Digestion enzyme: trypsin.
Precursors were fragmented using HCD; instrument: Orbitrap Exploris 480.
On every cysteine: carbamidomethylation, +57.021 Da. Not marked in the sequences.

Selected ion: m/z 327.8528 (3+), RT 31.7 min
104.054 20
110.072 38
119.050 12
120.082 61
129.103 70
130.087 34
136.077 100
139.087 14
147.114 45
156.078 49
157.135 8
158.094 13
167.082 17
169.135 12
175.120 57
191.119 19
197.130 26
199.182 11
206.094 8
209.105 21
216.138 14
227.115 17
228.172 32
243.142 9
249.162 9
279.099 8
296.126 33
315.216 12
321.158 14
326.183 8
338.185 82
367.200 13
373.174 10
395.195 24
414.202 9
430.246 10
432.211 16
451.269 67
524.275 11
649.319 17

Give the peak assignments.
175.120 [y1 +R]; 338.185 [y2 +Y]; 451.269 [y3 +L]; 216.138 [b2 +SK]; 432.211 [b4 +ES]; 158.094 [y1-NH3]; 321.158 [y2-NH3]; 414.202 [b4-H2O]; 136.077 [imm. Y]

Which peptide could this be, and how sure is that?
SKESVLYR
Match confidence: 0.99